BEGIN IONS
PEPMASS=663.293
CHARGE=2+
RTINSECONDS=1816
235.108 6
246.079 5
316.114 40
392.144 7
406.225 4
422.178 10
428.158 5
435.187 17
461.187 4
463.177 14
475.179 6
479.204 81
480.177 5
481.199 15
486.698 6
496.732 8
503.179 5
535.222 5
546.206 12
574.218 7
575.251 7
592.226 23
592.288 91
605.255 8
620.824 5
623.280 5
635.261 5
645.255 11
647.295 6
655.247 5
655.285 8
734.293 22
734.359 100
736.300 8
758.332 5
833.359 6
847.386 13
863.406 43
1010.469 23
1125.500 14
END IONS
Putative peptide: AEDFEAALGSC(+57.02)R
Posterior probability: 0.99
Chemical formula: C54H84N16O21S
Precursor neutral mass: 1324.571 Da
Fragment ions: {"b(3)": 316.114, "int EDF": 392.144, "y(3)": 422.178, "a(4)": 435.187, "y(4)-18": 461.187, "b(4)": 463.177, "y(4)": 479.204, "y(9)-18^2": 496.732, "b(5)-18": 574.218, "y(5)-17": 575.251, "b(5)": 592.226, "y(5)": 592.288, "b(6)-18": 645.255, "b(7)": 734.293, "y(7)": 734.359, "b(8)": 847.386, "y(8)": 863.406, "y(9)": 1010.469, "y(10)": 1125.500}

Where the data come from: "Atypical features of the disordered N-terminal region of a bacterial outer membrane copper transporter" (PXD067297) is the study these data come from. The material is from Caulobacter vibrioides NA1000. Recorded for this sample: strain: NA1000; medium: PYE. The proteins were cleaved with trypsin. Data were collected on timsTOF Pro.